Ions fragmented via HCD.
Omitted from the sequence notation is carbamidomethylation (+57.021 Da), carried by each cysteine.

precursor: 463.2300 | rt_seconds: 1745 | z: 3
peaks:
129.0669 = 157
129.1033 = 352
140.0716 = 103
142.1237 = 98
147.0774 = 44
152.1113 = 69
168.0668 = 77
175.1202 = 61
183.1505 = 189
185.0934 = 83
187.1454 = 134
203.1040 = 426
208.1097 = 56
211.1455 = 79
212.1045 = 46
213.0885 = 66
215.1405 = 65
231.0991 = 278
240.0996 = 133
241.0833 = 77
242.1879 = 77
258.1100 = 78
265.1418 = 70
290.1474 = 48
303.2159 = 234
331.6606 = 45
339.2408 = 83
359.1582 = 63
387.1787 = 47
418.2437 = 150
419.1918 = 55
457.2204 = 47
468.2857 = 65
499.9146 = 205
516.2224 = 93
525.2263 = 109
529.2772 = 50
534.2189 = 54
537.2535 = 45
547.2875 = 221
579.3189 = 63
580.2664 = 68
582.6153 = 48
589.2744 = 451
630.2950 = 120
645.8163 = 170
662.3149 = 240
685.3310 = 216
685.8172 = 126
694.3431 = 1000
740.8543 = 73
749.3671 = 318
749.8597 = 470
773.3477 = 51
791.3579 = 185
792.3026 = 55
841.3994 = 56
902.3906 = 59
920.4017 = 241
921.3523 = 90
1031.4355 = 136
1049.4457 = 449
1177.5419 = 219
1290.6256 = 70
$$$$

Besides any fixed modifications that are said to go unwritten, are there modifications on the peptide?
None.

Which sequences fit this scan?
1) PLKEEEDEDRK - secure

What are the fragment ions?
y1-18	129.10
y2^2+	152.11
a2	183.15
b2	211.15
LK internal	242.19
y4-18^2+	265.14
y2	303.22
y5^2+	331.66
b3	339.24
y6-18^2+	387.18
y3	418.24
b4	468.29
y8-18^2+	516.22
y8^2+	525.23
y4-18	529.28
y4	547.29
b5-18	579.32
y9-18^2+	580.27
y9^2+	589.27
y10^2+	645.82
y5	662.31
parent^2+	694.34
y6-18	773.35
y6	791.36
b7	841.40
y7-18	902.39
y7	920.40
y8-18	1031.44
y8	1049.45
y9	1177.54
y10	1290.63